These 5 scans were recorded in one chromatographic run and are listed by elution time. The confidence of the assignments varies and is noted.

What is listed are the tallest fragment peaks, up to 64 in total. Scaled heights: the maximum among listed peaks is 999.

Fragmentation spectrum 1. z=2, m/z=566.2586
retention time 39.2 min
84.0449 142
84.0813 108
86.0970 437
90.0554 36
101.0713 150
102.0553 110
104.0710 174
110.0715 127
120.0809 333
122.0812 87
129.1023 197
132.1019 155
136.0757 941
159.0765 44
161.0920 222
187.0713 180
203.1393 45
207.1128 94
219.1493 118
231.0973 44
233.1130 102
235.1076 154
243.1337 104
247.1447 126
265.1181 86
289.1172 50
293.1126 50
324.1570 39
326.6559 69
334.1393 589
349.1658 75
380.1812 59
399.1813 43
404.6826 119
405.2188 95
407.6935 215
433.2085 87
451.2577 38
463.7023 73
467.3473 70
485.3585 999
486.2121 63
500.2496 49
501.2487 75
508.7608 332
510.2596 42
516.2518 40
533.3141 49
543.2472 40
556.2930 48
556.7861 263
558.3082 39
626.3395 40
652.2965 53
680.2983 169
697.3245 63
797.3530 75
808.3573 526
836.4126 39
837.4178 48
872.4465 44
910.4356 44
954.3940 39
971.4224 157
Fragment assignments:
m/z 90.0554: y1 +A
m/z 161.0920: y2 +A
m/z 324.1570: y3 +Y
m/z 680.2983: b6
m/z 808.3573: b7 +Q
m/z 404.6826: b7++
m/z 971.4224: b8 +Y
m/z 486.2121: b8++
m/z 954.3940: b8-NH3
m/z 84.0449: Imm-E-H2O
m/z 86.0970: Imm-L/I
m/z 101.0713: Imm-Q
m/z 102.0553: Imm-E
m/z 110.0715: Imm-H
m/z 136.0757: Imm-Y
ID: AEHNDLQYAA
Assignment confidence: moderate
Other candidates: none found

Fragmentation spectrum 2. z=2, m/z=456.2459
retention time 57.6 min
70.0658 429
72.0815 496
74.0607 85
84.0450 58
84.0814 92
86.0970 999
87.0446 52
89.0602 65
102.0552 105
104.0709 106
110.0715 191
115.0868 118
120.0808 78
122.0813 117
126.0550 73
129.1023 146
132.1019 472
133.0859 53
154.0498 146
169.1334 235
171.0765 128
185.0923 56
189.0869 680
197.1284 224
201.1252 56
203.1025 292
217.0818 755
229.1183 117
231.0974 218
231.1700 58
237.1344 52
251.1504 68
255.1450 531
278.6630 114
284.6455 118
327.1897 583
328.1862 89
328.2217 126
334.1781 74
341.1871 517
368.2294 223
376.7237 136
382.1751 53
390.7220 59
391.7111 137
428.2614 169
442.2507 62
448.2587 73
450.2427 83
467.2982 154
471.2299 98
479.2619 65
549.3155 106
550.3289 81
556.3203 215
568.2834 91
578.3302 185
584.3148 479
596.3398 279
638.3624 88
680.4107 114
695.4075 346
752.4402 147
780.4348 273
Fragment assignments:
m/z 255.1450: y2 +HV
m/z 368.2294: y3 +I
m/z 467.2982: y4 +V
m/z 596.3398: y5 +E
m/z 695.4075: y6 +V
m/z 217.0818: b2 +SE
m/z 237.1344: y2-H2O
m/z 578.3302: y5-H2O
m/z 189.0869: a2
m/z 328.1862: internal-VEV
m/z 479.2619: internal-EVIH
m/z 72.0815: Imm-V
m/z 84.0450: Imm-E-H2O
m/z 86.0970: Imm-L/I
m/z 102.0552: Imm-E
m/z 110.0715: Imm-H
ID: SEVEVIHV
Assignment confidence: strong
Other candidates: none found
Protein match: Dipeptidyl peptidase 9 (DPP9, Q86TI2); Order taken from the database: S1-E2, H7-V8

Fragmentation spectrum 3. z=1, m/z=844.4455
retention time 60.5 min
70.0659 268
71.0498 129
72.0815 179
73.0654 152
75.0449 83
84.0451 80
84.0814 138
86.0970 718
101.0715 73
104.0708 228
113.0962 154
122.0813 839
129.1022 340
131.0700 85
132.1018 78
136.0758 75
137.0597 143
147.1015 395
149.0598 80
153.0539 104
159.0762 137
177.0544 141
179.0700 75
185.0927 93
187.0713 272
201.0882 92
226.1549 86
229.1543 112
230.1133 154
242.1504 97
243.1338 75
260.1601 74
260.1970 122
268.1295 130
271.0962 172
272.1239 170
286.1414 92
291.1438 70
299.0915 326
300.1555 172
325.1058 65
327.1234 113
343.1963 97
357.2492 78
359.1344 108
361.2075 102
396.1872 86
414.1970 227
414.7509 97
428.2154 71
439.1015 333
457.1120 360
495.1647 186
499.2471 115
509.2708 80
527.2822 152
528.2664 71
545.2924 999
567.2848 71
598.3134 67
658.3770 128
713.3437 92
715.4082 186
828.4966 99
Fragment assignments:
m/z 132.1018: y1 +L
m/z 260.1601: y2 +Q
m/z 361.2075: y3 +T
m/z 545.2924: y5 +PS
m/z 658.3770: y6 +L
m/z 187.0713: b2 +AD
m/z 300.1555: b3 +L
m/z 713.3437: b7
m/z 242.1504: y2-H2O
m/z 343.1963: y3-H2O
m/z 527.2822: y5-H2O
m/z 528.2664: y5-NH3
m/z 159.0762: a2
m/z 268.1295: internal-PST-H2O
m/z 286.1414: internal-PST
m/z 414.1970: internal-PSTQ
m/z 70.0659: Imm-P
m/z 84.0451: Imm-Q-NH3
m/z 86.0970: Imm-L/I
m/z 101.0715: Imm-Q
ID: ADLPSTQL
Assignment confidence: very strong
Other candidates: none found
Protein match: Dedicator of cytokinesis protein 8 (DOCK8, Q8NF50); Order taken from the database: A1-D2, P4-S5

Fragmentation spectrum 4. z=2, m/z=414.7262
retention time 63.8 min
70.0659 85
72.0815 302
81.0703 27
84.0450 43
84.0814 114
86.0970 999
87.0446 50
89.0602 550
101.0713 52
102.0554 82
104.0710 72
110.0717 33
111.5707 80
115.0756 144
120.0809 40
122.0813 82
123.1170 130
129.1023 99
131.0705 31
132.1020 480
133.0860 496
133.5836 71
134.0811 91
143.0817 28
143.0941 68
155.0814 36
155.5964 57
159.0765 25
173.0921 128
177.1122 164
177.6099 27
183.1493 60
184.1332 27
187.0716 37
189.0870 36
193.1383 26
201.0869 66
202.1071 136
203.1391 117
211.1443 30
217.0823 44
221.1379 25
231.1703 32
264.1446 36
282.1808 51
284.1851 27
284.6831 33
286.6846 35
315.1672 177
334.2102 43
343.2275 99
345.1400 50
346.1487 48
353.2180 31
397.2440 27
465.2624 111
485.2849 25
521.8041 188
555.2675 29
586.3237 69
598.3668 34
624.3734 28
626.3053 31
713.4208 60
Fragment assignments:
m/z 132.1020: y1 +L
m/z 203.1391: y2 +A
m/z 217.0823: b2 +SE
m/z 345.1400: b3 +Q
m/z 189.0870: a2
m/z 282.1808: internal-PIA
m/z 353.2180: internal-PIAA
m/z 70.0659: Imm-P
m/z 84.0450: Imm-E-H2O
m/z 86.0970: Imm-L/I
m/z 101.0713: Imm-Q
m/z 102.0554: Imm-E
ID: SEQPIAAL
Assignment confidence: moderate
Other candidates: DTQPVGVL (very weak)
More than one sequence is compatible with the scan.

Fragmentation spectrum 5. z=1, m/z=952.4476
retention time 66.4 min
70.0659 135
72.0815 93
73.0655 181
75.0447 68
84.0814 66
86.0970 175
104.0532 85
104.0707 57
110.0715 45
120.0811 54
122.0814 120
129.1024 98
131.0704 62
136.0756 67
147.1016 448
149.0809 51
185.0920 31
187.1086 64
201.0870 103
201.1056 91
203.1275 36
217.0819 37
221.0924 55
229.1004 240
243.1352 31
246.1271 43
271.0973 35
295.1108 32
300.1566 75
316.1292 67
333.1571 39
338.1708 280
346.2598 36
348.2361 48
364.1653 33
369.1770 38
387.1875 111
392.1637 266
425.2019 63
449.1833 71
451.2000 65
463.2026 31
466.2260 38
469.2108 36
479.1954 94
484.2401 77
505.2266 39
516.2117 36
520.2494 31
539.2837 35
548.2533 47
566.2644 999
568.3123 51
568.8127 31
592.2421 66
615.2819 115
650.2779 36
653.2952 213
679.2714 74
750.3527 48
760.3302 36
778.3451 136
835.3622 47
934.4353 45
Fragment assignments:
m/z 338.1708: y3 +YGV
m/z 469.2108: y4 +M
m/z 566.2644: y5 +P
m/z 653.2952: y6 +S
m/z 201.0870: b2 +AE
m/z 300.1566: b3 +V
m/z 387.1875: b4 +S
m/z 484.2401: b5 +P
m/z 615.2819: b6 +M
m/z 778.3451: b7 +Y
m/z 835.3622: b8 +G
m/z 451.2000: y4-H2O
m/z 369.1770: b4-H2O
m/z 466.2260: b5-H2O
m/z 760.3302: b7-H2O
m/z 750.3527: a7
m/z 934.4353: precursor-H2O
m/z 185.0920: internal-SP
m/z 187.1086: internal-VS
m/z 201.1056: internal-PM-CO
m/z 221.0924: internal-YG
m/z 229.1004: internal-PM
m/z 295.1108: internal-MY
m/z 392.1637: internal-PMY
m/z 449.1833: internal-PMYG
m/z 479.1954: internal-SPMY
m/z 70.0659: Imm-P
m/z 72.0815: Imm-V
m/z 104.0532: Imm-M
m/z 136.0756: Imm-Y
ID: AEVSPMYGV
Assignment confidence: very strong
Other candidates: none found
Protein match: Growth hormone-inducible transmembrane protein (GHITM, Q9H3K2); Order taken from the database: A1-E2

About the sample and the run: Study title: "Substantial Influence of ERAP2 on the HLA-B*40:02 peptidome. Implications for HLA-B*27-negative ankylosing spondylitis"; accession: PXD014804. The analysed material came from Homo sapiens. Sample conditions: strain: HMy2.C1R transfected with HLA-B*40:02; material: B lymphoblastoid cells; extract: HLA class I-bound peptides (W6/32 immunoaffinity, acid elution). Undigested sample; no protease applied. The peptide ions were fragmented by HCD; the mass spectrometer was Q Exactive.